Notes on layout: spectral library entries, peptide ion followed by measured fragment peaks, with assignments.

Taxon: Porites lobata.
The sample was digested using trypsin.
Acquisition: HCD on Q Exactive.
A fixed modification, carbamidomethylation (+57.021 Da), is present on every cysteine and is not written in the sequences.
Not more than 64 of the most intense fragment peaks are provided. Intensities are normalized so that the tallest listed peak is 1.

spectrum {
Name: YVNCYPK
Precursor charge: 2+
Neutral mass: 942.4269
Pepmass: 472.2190
MZ         RA         annotation
70.066     0.10       Imm-P
70.366     0.02
72.081     0.18       Imm-V
74.061     0.02
84.045     0.05
84.081     0.06       Imm-K-NH3
86.097     0.24
97.393     0.02
101.071    0.02
102.055    0.02
104.053    0.04
110.072    0.02
120.081    0.40
129.102    0.10       y1-H2O
130.086    0.03       y1-NH3
132.077    0.02
136.076    1.00       Imm-Y
147.113    0.08       y1
148.060    0.03
156.077    0.02
158.093    0.01
158.100    0.01
169.133    0.04
175.119    0.08
183.113    0.02
200.139    0.01
201.123    0.05
203.121    0.02
204.138    0.22
213.160    0.01
217.137    0.02
226.155    0.04       y2-H2O
235.144    0.35       a2
244.165    0.14       y2
251.068    0.04
260.197    0.03
263.139    0.04       b2
274.187    0.02
275.081    0.07       internal-NC
283.144    0.25
311.139    0.04
331.197    0.02
347.135    0.02
357.249    0.02
373.150    0.01
389.677    0.04
395.677    0.02
407.228    0.03       y3
417.221    0.14
438.144    0.04       internal-NCY
444.272    0.03
460.251    0.03
463.245    0.03
532.247    0.06
567.258    0.02       y4
633.295    0.23
643.279    0.02
664.275    0.03       y5-NH3
681.302    0.13       y5
778.347    0.02
780.369    0.02       y6
796.364    0.03
}
Conf.: secure

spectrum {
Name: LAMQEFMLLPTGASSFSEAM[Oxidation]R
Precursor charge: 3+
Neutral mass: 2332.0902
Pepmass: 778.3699
MZ         RA         annotation
171.113    0.60       internal-PT-CO
175.119    0.33       y1
178.053    0.28
181.097    0.25       internal-PT-H2O
183.149    0.18
185.128    0.38       b2
199.108    0.43       internal-PT
201.123    0.25
204.087    0.23
210.025    0.48
238.118    0.49       internal-PTG-H2O
243.134    0.19
244.165    0.14
245.077    0.17
255.149    0.20
256.129    0.31       internal-PTG
258.108    0.22       internal-QE
260.106    0.26       internal-MQ
260.196    0.19
272.175    0.39
299.171    0.28
327.166    0.54       internal-PTGA
393.191    0.20       y3
522.233    0.22       y4
545.268    0.32       y5-CH4SO
567.272    0.26
596.782    0.19       y12-CH4SO^2
609.265    0.66       y5
619.776    0.26       y12-H2O^2
628.782    1.00       y12^2
632.271    0.15
634.325    0.17
692.337    0.35       y6-CH4SO
720.338    0.24       b6
756.332    0.48       y6
827.372    0.15
833.428    0.21
836.416    0.16
838.419    0.15
843.366    0.42       y7
851.378    0.46       b7
866.400    0.45       y8-CH4SO
889.464    0.23
914.400    0.18
930.397    0.71       y8
964.463    0.60       b8
984.441    0.15
994.457    0.31       y10-CH4SO
1001.434   0.18       y9
1016.467   0.16
1042.459   0.15
1058.457   0.52       y10
1077.548   0.30       b9
1095.503   0.18       y11-CH4SO
1114.522   0.19
1159.502   0.29       y11
1169.489   0.18
1174.546   0.19
1192.557   0.51       y12-CH4SO
1222.548   0.17
1238.545   0.37       y12-H2O
1240.560   0.52
1256.557   0.72       y12
1388.657   0.17
}
Conf.: secure

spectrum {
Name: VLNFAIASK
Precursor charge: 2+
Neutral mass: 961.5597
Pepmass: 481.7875
MZ         RA         annotation
70.066     0.04
72.081     0.94       Imm-V
75.056     0.02
83.379     0.02
84.081     0.04       Imm-K-NH3
86.097     0.73       Imm-L/I
87.056     0.06       Imm-N
97.394     0.05
120.081    0.12       Imm-F
129.102    0.07       y1-H2O
130.086    0.02       y1-NH3
136.076    0.03
147.113    0.07       y1
166.086    0.02
169.061    0.02
173.128    0.10
183.113    0.01
185.128    0.02       internal-AI
185.165    1.00       a2
186.087    0.05
201.123    0.04       y4-NH3^2
213.160    0.27       b2
216.134    0.02       y2-H2O
219.113    0.03       internal-FA
219.149    0.08
228.134    0.06       internal-LN
234.124    0.05       internal-NF-CO
234.145    0.10       y2
235.108    0.01
244.166    0.04
247.145    0.01
260.197    0.02
262.118    0.11       internal-NF
263.102    0.02
281.113    0.06
287.174    0.01       y3-H2O
305.182    0.20       y3
316.150    0.02
327.203    0.05       b3
332.197    0.02       internal-FAI
333.155    0.19       internal-NFA
358.684    0.02
375.202    0.02       internal-LNF
387.165    0.02
401.219    0.02
404.192    0.02
418.266    0.09       y4
429.211    0.03
446.240    0.06       internal-LNFA
456.178    0.02
463.210    0.03
489.303    0.14       y5
517.276    0.02
636.371    0.11       y6
715.366    0.02
733.389    0.05       y7-NH3
750.414    0.31       y7
863.498    0.06       y8
}
Conf.: secure

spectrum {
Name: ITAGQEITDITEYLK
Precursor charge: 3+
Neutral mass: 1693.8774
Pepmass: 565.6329
MZ         RA         annotation
120.081    1.00
129.066    0.10
129.102    0.19       y1-H2O
130.086    0.19       y1-NH3
131.082    0.40
136.076    0.47       Imm-Y
142.123    0.12
147.113    0.41       y1
155.081    0.16
159.076    0.53
159.091    0.18
173.092    0.11
173.128    0.11
175.119    0.15
176.020    0.12
178.053    0.36
185.165    0.10
186.087    0.10
187.144    0.27       a2
197.128    0.26       b2-H2O
199.180    0.26
201.123    0.39
202.122    0.14
205.082    0.26
210.025    0.43
215.139    0.40       b2
217.082    0.20
225.123    0.18
227.175    0.17
229.118    0.14
231.097    0.14
243.134    0.22
251.068    0.11
257.124    0.10       internal-AGQ
258.108    0.10
260.197    0.20       y2
268.165    0.11       b3-H2O
288.119    0.33
302.150    0.15
323.098    0.20
336.225    0.12
358.172    0.10       internal-TAGQ
386.167    0.12       internal-AGQE
394.161    0.21       internal-TEY
417.177    0.34
423.260    0.21       y3
425.255    0.11
471.256    0.15       b5
487.215    0.11
506.224    0.27
552.302    0.15       y4
582.287    0.17       b6-H2O
600.298    0.38       b6
614.423    0.11
615.427    0.18
653.350    0.55       y5
727.508    0.17
728.510    0.28
766.433    0.27       y6
773.452    0.23
841.595    0.18
881.461    0.30       y7
970.637    0.16
982.509    0.49       y8
}
Conf.: secure